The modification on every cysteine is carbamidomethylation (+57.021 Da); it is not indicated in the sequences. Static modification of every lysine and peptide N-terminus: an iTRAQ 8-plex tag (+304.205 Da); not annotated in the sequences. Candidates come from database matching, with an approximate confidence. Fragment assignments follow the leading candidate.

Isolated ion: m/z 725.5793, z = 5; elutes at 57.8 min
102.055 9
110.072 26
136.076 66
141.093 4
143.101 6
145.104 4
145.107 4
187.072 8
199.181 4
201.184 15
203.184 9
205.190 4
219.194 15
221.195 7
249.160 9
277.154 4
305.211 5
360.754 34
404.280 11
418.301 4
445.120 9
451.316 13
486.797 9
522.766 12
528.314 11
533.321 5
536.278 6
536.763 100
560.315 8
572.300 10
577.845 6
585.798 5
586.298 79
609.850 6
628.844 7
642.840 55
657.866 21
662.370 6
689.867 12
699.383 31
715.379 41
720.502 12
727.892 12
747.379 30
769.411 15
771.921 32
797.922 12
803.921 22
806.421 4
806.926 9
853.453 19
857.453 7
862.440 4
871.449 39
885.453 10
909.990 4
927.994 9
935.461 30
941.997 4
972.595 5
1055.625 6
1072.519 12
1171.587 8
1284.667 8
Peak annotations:
536.763,b7 2+
586.298,b8 2+
136.076,imm(Y)
642.840,b9 2+
715.379,y9-CH4SO 2+
871.449,b14 2+
360.754,y3 2+
771.921,y10-CH4SO 2+
699.383,b10 2+
935.461,b6
747.379,y9 2+
110.072,imm(H)
803.921,y10 2+
657.866,y8-CH4SO 2+
853.453,y11-CH4SO 2+
769.411,b12-H2O 2+
451.316,y1
797.922,b13-H2O 2+
689.867,y8 2+
727.892,b11 2+
1072.519,b7
720.502,y3
528.314,y6-CH4SO 2+
404.280,b1
885.453,y11 2+
806.926,b13 2+
249.160,internal-LY-CO
102.055,imm(E)
927.994,b15 2+
486.797,y5 2+
1171.587,b8
560.315,y6 2+
187.072,internal-GE
1284.667,b9
662.370,b3
1055.625,y6-CH4SO
577.845,y7-CH4SO 2+
536.278,y10 3+
609.850,y7 2+
305.211,intact tag
972.595,y5
533.321,b2
862.440,b14-H2O 2+
909.990,y12-CH4SO 2+
941.997,y12 2+
806.421,b5
277.154,internal-LY
First choice: VEESGEHVILGTGELYLDCVM[Oxidation]HDLRK - secure, 99%
Modifications: oxidation on M21
Precursor error: +0.5 ppm
Intensity explained: 88%
Cleavages seen: 21 of 25
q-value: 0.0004
Neutral mass: 3622.860 Da
Stretches of unproven order: S4-G5, T12-G13, H22-D23, L24-R25

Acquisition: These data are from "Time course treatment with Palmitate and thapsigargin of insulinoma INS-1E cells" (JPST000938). The sample is from Rattus rattus. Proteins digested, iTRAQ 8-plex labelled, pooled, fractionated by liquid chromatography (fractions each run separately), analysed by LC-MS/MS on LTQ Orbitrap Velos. The sample: material: INS-1E insulinoma cells; strain: INS-1E. Proteins were digested with trypsin. Instrument used: LTQ Orbitrap Velos. Fragmentation used: HCD.